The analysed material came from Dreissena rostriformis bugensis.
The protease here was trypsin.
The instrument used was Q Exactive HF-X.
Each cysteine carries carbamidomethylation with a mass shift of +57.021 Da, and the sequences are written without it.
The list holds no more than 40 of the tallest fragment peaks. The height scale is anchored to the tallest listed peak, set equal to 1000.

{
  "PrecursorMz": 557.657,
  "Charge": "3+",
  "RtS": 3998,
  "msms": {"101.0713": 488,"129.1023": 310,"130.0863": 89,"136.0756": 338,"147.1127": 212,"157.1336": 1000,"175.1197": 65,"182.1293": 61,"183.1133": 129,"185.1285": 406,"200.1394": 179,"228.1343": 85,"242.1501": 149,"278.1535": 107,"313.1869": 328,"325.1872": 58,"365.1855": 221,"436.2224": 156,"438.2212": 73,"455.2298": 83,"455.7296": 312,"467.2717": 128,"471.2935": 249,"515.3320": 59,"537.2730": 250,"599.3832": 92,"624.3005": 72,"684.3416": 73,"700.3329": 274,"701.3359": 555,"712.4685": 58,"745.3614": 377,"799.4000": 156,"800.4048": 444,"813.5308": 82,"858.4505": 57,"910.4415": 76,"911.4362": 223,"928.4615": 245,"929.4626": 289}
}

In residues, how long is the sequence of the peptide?
The peptide is 14 residues long.

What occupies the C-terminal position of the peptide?
It is lysine (K).

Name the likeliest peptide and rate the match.
RPVNYDITLKPNLK
Certainty: 99%
Competing matches: -

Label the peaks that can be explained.
y1-18 at 129.1023, y1-17 at 130.0863, imm(Y) at 136.0756, y1 at 147.1127, b4 at 467.2717, y4 at 471.2935, y5 at 599.3832, y6 at 712.4685, b6 at 745.3614, y7 at 813.5308, b7 at 858.4505

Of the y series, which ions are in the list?
y1, y4, y5, y6 and y7.

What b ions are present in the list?
b4, b6 and b7.